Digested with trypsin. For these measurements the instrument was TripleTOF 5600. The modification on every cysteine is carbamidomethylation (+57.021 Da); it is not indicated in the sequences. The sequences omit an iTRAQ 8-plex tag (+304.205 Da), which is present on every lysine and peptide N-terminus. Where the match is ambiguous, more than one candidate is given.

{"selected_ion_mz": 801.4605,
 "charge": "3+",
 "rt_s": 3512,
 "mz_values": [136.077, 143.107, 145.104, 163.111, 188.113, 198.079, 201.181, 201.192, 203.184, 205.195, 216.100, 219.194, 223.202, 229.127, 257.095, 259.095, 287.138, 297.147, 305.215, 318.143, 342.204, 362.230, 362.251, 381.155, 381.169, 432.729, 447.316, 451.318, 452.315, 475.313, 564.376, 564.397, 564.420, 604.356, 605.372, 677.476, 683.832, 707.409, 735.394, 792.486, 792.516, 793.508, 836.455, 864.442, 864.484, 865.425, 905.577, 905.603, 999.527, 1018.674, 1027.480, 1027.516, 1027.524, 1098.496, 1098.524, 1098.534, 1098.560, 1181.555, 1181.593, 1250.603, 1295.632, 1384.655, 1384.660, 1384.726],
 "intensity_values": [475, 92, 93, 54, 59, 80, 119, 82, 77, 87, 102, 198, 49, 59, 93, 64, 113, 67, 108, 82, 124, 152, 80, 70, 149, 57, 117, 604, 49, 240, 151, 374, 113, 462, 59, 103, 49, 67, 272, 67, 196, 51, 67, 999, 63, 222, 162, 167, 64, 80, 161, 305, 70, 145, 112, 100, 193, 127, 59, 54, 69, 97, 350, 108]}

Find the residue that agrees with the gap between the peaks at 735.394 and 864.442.
The residue matching the gap of 129.048 is glutamate (E), residue mass 129.043.

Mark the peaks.
864.442 b(5), 451.318 y(1), 136.077 immonium Y, 604.356 b(3), 564.397 y(2), 1384.660 b(10), 1027.516 b(6), 735.394 b(4), 475.313 b(2), 792.516 y(4), 905.603 y(5), 362.230 b(1), 447.316 a(2), 677.476 y(3), 1098.534 b(7), 1018.674 y(6), 1295.632 b(9)-18, 1181.593 b(8)-18

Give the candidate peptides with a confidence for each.
GIEMEYATNALIDLIK
Certainty: 0.99

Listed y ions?
y1, y2, y3, y4, y5 and y6.

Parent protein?
4-hydroxy-3-methylbut-2-en-1-yl diphosphate synthase (ferredoxin), chloroplastic (Ahy_B08g094093, A0A444Y7V9), residues 716 to 731.

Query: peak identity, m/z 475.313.
The m/z 475.313 peak is b(2), meaning the first 2 residues (GI), charge 1+.